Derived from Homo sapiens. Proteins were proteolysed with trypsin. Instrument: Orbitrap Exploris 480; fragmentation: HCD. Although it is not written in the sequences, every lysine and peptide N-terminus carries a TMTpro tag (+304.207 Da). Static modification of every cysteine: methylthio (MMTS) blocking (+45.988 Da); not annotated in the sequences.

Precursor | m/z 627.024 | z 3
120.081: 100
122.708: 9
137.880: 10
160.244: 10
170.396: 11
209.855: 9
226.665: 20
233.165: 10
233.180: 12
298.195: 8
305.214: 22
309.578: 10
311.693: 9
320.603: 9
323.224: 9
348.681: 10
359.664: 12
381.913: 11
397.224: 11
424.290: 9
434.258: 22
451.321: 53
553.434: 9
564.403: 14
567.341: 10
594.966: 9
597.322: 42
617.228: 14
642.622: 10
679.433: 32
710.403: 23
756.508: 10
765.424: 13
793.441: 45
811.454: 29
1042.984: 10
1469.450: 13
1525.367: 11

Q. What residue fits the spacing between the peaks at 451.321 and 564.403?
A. The observed gap, 113.082, agrees with the residue mass of leucine or isoleucine (L/I), 113.084.

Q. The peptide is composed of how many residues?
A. The peptide has 10 residues.

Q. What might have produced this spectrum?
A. EYITFLEDLK
Confidence: 99%
Other candidates: n/a

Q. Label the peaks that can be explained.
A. F immonium 120.081, y1 451.321, b4-H2O 793.441, b2 597.322, y3 679.433, b4 811.454, b3 710.403, b1 434.258, whole tag 305.214, y2 564.403

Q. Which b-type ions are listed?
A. b1, b2, b3 and b4.